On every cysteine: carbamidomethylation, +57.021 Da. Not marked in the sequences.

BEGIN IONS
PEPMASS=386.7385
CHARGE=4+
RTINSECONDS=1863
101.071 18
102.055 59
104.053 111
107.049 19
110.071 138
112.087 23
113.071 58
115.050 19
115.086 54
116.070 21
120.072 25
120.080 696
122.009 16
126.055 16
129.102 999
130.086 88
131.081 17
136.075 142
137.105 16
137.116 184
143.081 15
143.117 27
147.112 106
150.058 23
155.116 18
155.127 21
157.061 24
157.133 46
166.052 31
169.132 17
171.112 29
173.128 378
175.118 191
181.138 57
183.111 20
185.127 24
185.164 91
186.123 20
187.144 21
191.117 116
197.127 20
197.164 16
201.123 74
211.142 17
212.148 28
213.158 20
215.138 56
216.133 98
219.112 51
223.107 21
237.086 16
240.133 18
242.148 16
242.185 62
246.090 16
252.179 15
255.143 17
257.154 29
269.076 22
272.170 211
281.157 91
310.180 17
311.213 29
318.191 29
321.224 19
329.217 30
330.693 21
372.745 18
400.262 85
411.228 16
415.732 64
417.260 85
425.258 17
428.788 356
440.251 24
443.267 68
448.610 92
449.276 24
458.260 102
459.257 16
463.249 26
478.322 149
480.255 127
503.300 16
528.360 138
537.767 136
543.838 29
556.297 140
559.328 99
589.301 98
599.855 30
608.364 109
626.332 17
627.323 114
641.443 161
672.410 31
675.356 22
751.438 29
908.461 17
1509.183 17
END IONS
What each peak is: imm(E) (102.055) | imm(M) (104.053) | imm(R-NH3) (112.087) | a2 (173.128) | y1 (175.118) | b2-H2O (183.111) | b2 (201.123) | y2-NH3 (255.143) | y2 (272.170) | y5²⁺ (321.224) | b3 (329.217) | y3 (400.262) | y7²⁺ (428.788) | b4-H2O (440.251) | y11³⁺ (448.610) | b4 (458.260) | y8²⁺ (478.322) | y4 (528.360) | y9²⁺ (543.838) | b5 (589.301) | y10-NH3²⁺ (599.855) | y10²⁺ (608.364) | y5 (641.443) | y11²⁺ (672.410)
Peptide candidates:
  SLKEMVSKLKKPR - very strong
Theoretical neutral mass: 1542.9280 Da; Error: -2.0 ppm; From protein: 6-phosphogluconate dehydrogenase, decarboxylating (PGD, P52209); Residues: 57-69; Observed mass: 1542.925 Da; Order not shown by the fragments: S1-L2, S7-K8

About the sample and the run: The sample originates from Homo sapiens. The sample: material: cell lysate; method: SILAC, Q Exactive; silac pair: MCF-10A vs MCF-7. Spectra were acquired by HCD fragmentation.